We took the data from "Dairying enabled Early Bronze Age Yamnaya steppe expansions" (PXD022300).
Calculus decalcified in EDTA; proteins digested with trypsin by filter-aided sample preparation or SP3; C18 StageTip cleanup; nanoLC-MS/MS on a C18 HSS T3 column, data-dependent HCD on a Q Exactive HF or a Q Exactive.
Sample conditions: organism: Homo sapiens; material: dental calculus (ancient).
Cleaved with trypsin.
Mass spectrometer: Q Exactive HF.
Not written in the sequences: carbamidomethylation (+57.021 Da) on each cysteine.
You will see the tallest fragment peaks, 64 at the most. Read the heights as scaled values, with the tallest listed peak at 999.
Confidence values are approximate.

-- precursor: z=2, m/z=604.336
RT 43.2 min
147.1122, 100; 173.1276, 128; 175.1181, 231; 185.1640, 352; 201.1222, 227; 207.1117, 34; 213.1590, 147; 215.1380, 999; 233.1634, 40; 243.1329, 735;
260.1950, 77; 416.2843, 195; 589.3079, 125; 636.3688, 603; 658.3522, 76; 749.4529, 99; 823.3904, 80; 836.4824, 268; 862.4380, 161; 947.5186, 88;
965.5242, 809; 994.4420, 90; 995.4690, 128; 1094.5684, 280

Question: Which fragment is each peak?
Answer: 147.11 y1 +K, 260.20 y2 +I, 416.28 y4 +GV, 636.37 y6 +GY, 749.45 y7 +L, 836.48 y8 +S, 965.52 y9 +E, 1094.57 y10 +E, 243.13 b2 +IE, 947.52 y9-H2O, 215.14 a2, 173.13 int(SL-CO), 185.16 int(VI-CO), 201.12 int(SL), 213.16 int(VI)

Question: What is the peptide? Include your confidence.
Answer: IEESLGYGVIK [90%]